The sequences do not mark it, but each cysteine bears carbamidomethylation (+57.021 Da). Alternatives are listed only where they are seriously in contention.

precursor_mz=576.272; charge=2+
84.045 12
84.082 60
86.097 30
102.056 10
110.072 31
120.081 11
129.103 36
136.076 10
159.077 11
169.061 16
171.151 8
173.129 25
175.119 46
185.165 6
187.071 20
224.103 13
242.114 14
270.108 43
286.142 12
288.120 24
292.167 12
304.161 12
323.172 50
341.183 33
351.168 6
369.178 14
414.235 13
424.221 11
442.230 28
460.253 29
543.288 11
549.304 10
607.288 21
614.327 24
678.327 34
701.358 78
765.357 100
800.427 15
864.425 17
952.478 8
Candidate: EGTVSAM[Oxidation]GVER
Estimated probability: 99%
Modifications: oxidation on M7
Chemical formula: C45H78N14O19S
Calculated mass: 1150.5288 Da
Explained intensity: 57%
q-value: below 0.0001
Organism: Paracoccus denitrificans
Observed mass: 1150.529 Da
Order not shown by the fragments: E1-G2, G8-V9
Labelled peaks:
175.119,y1 +R
304.161,y2 +E
460.253,y4 +GV
607.288,y5 +M[Oxidation]
678.327,y6 +A
765.357,y7 +S
864.425,y8 +V
187.071,b2 +EG
288.120,b3 +T
543.288,y5-CH4SO
614.327,y6-CH4SO
701.358,y7-CH4SO
800.427,y8-CH4SO
169.061,b2-H2O
270.108,b3-H2O
369.178,b4-H2O
102.056,a1
159.077,a2
286.142,int. GVE
84.045,imm(E-H2O)

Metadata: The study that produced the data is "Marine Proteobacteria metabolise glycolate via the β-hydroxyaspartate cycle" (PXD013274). The specimen is from Paracoccus denitrificans PD1222. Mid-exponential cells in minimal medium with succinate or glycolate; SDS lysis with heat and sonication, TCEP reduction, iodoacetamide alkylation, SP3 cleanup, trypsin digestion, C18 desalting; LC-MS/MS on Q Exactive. Recorded for this sample: strain: PD1222; material: cells; time: mid-exponential phase; extract: SDS lysate, tryptic peptides (SP3). enzyme=trypsin. The experiment used Q Exactive as its mass spectrometer.